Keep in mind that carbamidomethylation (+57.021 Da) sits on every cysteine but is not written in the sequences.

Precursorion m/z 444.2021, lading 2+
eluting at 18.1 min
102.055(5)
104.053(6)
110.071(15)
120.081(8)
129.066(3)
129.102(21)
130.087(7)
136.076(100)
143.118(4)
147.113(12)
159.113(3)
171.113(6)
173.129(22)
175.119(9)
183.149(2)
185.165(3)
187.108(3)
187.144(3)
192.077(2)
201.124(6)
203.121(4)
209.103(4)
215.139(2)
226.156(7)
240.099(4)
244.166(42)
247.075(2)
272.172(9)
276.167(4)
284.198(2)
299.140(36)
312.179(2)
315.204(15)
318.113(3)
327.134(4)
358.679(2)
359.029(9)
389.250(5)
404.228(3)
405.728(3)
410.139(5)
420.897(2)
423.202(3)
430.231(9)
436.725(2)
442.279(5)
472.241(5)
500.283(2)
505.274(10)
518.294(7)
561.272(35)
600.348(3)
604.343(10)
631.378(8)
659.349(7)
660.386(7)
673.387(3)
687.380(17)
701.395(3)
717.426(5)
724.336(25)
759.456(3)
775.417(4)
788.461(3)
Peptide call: YYMDAPK, probability 0.99
Mods: none; Elemental formula: C41H58N8O12S; Calculated monoisotopic mass: 886.3895 Da; Precursor mass error: +0.2 ppm; Matched intensity: 56%; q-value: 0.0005; Residues whose order the peaks leave open: none
Assignments:
147.113	y1
244.166	y2
315.204	y3
430.231	y4
561.272	y5
724.336	y6
327.134	b2
129.102	y1-H2O
130.087	y1-NH3
226.156	y2-H2O
299.140	a2
247.075	MD internal
318.113	MDA internal
410.139	YMD internal
104.053	M immonium
136.076	Y immonium

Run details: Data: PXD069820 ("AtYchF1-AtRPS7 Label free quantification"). Sample: Arabidopsis thaliana. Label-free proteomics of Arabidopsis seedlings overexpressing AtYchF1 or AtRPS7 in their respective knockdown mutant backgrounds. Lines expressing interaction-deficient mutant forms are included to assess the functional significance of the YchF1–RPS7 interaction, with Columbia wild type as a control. Experimental condition: material: whole seedlings; time: 11 days old. Enzymatic digestion was performed using trypsin. These are HCD spectra acquired on Orbitrap Fusion Lumos.